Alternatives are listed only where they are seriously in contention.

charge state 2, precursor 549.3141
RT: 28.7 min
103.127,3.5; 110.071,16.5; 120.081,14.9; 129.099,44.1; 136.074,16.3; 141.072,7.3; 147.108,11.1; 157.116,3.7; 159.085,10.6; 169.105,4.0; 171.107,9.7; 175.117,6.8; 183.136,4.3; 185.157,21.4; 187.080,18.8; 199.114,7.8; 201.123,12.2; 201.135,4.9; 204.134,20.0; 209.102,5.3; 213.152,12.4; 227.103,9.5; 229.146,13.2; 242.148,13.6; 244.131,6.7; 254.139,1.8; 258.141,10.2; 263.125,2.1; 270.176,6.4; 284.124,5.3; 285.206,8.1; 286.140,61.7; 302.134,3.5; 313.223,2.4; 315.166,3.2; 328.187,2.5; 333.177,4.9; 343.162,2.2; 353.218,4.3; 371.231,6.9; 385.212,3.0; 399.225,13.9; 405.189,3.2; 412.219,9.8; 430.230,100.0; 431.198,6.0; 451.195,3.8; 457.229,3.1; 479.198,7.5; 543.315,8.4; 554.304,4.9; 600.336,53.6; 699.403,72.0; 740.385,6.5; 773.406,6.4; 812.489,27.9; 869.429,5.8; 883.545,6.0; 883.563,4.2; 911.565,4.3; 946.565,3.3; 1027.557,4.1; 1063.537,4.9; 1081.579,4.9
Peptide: ADVIVGLPEGK (prob. 0.99)
Elemental formula: C49H84N12O16; Monoisotopic mass: 1096.6128 Da; Share of listed intensity explained: 51%; Bond coverage: 8 of 10; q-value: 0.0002; Observed mass: 1096.614 Da
Peak identities: 204.13 -> y(2), 227.10 -> internal PE, 284.12 -> internal PEG, 286.14 -> b(3), 315.17 -> y(3)-H2O, 328.19 -> internal DVI, 333.18 -> y(3), 371.23 -> a(4), 399.23 -> b(4), 412.22 -> y(4)-H2O, 430.23 -> y(4), 543.32 -> y(5), 600.34 -> y(6), 699.40 -> y(7), 812.49 -> y(8), 911.57 -> y(9)

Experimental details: Protein digestion was performed with trypsin.